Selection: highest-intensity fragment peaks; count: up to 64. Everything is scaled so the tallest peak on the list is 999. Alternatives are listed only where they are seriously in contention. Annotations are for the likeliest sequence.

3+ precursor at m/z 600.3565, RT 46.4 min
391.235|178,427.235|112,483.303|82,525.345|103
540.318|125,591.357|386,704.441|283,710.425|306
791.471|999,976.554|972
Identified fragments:
y3 391.235
b6 525.345
y5 591.357
y6 704.441
b9 710.425
y7 791.471
y9 976.554
Assignment: VAILGAAGGIGQSLSLLMK (prob. 0.90)
PTMs: none
Elemental formula: C80H143N21O23S
Monoisotopic mass: 1798.0386 Da
Intensity explained: 91%
Neutral mass: 1798.048 Da
Residues whose order the peaks leave open: V1-A6, A7-G9, G11-Q12, S15-L16, L17-K19

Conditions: Sample species: Arabidopsis thaliana. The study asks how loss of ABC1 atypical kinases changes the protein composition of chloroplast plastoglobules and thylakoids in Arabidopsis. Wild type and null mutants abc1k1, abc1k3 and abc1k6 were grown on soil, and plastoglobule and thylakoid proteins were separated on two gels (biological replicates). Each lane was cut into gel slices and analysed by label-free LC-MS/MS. Experimental condition: strain: Col-0; time: 2.5 weeks growth; medium: soil, 16 hour photoperiod. Proteolytic enzyme: trypsin. Source instrument: Q Exactive.